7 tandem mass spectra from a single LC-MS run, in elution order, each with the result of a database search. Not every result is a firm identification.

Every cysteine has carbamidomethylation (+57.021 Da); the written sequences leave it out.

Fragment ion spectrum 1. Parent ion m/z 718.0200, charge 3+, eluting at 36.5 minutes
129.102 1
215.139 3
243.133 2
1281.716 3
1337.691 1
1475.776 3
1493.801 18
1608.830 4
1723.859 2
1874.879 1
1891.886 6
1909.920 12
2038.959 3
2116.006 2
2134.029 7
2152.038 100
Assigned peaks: 215.139 = a2; 243.133 = b2; 1281.716 = y10; 1493.801 = y12; 1608.830 = y13; 1723.859 = y14; 1909.920 = y16; 2038.959 = y17; 2152.038 = prec
Putative peptide: LEGEDDPDRSMKLSFRTR - 90%
Bonds covered: 6 of 17 | Order not shown by the fragments: G3-E4, P7-D8, R9-R18

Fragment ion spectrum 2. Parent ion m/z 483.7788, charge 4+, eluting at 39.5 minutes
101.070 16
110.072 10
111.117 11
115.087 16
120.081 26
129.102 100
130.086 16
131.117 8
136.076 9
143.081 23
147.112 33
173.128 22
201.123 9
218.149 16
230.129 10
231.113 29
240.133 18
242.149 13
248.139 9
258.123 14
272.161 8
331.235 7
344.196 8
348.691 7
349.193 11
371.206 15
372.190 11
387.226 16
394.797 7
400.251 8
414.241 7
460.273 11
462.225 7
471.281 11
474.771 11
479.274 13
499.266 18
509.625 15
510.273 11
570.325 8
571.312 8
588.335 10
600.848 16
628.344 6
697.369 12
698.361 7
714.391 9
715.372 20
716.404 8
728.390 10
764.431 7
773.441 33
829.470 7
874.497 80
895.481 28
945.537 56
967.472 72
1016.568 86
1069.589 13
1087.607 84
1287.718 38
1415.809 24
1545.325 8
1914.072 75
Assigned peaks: 101.070 = a1; 115.087 = int(AA-CO); 120.081 = imm(F); 129.102 = y1-H2O; 130.086 = y1-NH3; 143.081 = int(AA); 147.112 = y1; 201.123 = y2-NH3; 218.149 = y2; 242.149 = int(LQ); 248.139 = a2; 258.123 = b2-H2O; 272.161 = int(SLA); 331.235 = y3; 371.206 = b3-H2O; 372.190 = b3-NH3; 387.226 = y7^2; 400.251 = int(KSLA); 414.241 = b7-H2O^2; 460.273 = y4; 479.274 = prec-H2O^4; 499.266 = b4-H2O; 570.325 = y5-H2O; 571.312 = y5-NH3; 588.335 = y5; 600.848 = y12^2; 628.344 = b5-NH3; 714.391 = b6-H2O; 715.372 = b6-NH3; 728.390 = b14-NH3^2; 773.441 = y7; 874.497 = y8; 945.537 = y9; 1016.568 = y10; 1069.589 = y11-H2O; 1087.607 = y11; 1287.718 = y13; 1415.809 = y14
Putative peptide: QFLQKSLAAATGKQELAK - 99%
Bonds covered: 13 of 17 | Order not shown by the fragments: Q1-Q4, G12-K13

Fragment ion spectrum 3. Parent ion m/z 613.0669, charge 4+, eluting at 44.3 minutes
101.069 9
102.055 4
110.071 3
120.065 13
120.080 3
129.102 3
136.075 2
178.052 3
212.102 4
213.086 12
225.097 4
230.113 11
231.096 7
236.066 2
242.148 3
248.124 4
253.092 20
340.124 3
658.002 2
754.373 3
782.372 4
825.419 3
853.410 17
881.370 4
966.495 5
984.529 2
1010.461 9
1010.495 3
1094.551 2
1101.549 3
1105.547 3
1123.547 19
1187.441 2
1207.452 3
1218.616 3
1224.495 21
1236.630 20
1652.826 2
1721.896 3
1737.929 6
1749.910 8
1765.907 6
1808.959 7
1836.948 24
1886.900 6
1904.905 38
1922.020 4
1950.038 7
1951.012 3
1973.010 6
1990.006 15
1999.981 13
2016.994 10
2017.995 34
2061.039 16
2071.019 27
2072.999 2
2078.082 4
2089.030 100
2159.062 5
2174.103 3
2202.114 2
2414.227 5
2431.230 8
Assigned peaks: 101.069 = imm(Q); 102.055 = y1-H2O; 110.071 = imm(H); 120.065 = y1; 225.097 = a2; 230.113 = y2-H2O; 231.096 = y2-NH3; 242.148 = int(IQ); 248.124 = y2; 253.092 = b2; 340.124 = b3; 1010.461 = b9; 1123.547 = b10; 1218.616 = b11-H2O; 1236.630 = b11; 1652.826 = y15-NH3; 1808.959 = y16-NH3; 1886.900 = b17-H2O; 1904.905 = b17; 1990.006 = a18; 1999.981 = b18-H2O; 2017.995 = b18; 2061.039 = a19; 2071.019 = b19-H2O; 2089.030 = b19; 2202.114 = b20
Putative peptide: DHSGVQRTELLPGDRENLAIQT - 90%
Bonds covered: 10 of 21 | Order not shown by the fragments: D1-H2, G4-E9, P12-N17

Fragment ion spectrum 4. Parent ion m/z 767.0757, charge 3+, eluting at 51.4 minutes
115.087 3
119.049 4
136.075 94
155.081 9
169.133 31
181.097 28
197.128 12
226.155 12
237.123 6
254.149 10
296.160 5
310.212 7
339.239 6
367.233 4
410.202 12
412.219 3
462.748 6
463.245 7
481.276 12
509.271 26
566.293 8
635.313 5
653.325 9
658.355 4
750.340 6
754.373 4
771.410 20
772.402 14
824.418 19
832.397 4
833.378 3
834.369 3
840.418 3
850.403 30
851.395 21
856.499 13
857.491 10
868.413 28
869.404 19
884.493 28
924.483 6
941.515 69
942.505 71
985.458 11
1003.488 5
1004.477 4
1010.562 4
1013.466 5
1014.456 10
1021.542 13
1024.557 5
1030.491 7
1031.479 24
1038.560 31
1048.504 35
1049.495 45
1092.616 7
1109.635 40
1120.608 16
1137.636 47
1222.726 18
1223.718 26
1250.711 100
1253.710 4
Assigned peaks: 136.075 = imm(Y); 155.081 = int(GP); 169.133 = int(PV-CO); 197.128 = int(PV); 254.149 = int(GPV); 296.160 = int(PPT); 310.212 = int(PVL); 367.233 = int(LGPV); 410.202 = int(PPTN); 412.219 = int(PTNV); 462.748 = b9-NH3^2; 463.245 = b9-NH3^2 13C; 509.271 = int(PPTNV); 566.293 = int(PPTNVG); 771.410 = b7; 856.499 = a8; 884.493 = b8; 924.483 = b9-NH3; 941.515 = b9; 1021.542 = b10-NH3; 1031.479 = y10-H2O; 1038.560 = b10; 1049.495 = y10; 1109.635 = a11; 1120.608 = b11-NH3; 1137.636 = b11; 1222.726 = a12; 1250.711 = b12
Putative peptide: LVRSSNNLGPVLPPTNVGSNTY - 85% or other - 15%
Bonds covered: 6 of 21 | Order not shown by the fragments: L1-N7, P13-Y22

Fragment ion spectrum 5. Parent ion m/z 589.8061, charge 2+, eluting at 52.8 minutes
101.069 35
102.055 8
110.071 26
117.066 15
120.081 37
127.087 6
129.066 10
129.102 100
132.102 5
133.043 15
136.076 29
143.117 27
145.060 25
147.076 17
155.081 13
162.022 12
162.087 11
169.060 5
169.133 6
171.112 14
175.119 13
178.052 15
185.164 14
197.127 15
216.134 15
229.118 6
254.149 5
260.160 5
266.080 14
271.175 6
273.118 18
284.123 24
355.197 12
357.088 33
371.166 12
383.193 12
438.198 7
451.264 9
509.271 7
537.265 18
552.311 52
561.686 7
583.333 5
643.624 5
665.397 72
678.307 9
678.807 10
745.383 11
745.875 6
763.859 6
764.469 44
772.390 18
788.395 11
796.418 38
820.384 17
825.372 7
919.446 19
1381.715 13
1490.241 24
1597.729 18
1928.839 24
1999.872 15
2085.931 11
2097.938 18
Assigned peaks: 102.055 = imm(E); 127.087 = a2; 129.066 = y2-H2O; 147.076 = y2; 155.081 = b2; 260.160 = y3; 284.123 = b3; 355.197 = a4; 383.193 = b4; 796.418 = y8; 820.384 = b8; 919.446 = b9
Putative peptide: GPEVPPENVLGA - 90%
Bonds covered: 6 of 11 | Order not shown by the fragments: G1-P2, P5-N8, G11-A12

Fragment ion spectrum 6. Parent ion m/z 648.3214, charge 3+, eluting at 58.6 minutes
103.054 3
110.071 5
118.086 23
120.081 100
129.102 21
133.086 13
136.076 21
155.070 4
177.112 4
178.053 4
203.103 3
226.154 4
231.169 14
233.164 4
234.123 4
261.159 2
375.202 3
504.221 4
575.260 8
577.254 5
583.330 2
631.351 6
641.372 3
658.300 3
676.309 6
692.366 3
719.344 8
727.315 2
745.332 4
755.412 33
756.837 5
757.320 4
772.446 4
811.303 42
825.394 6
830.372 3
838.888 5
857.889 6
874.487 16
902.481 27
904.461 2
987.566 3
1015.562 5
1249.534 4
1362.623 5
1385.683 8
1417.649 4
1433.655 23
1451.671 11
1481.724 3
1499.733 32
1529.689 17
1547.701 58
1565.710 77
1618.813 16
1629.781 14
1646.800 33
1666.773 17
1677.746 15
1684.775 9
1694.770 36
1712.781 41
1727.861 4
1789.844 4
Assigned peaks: 110.071 = imm(H); 504.221 = y5; 575.260 = y6; 658.300 = y13^2; 676.309 = y7; 756.837 = y15-NH3^2; 1529.689 = y15
Putative peptide: LSGRVDSSNHTLTATPADT - 90%
Bonds covered: 5 of 18 | Order not shown by the fragments: L1-R4, V5-D6, S7-L12, T15-T19

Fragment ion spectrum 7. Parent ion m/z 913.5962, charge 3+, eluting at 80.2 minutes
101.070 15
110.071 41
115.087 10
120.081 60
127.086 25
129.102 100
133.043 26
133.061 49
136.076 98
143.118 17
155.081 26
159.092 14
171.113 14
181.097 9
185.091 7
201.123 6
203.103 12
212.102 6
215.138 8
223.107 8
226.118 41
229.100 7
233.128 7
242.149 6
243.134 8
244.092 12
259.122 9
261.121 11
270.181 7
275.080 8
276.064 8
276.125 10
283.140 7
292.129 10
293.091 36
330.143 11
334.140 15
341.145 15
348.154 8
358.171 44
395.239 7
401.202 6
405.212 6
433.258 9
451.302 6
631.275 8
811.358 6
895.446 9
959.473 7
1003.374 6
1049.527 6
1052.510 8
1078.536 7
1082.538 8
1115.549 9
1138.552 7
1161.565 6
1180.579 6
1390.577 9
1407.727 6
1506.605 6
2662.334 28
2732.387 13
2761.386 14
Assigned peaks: nothing assigned
Putative peptide: no peptide assigned

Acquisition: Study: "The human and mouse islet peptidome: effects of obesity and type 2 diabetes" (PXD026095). The study covers Homo sapiens and Mus musculus. Take into account that no protease digestion was applied to these peptides. MS used: Q Exactive.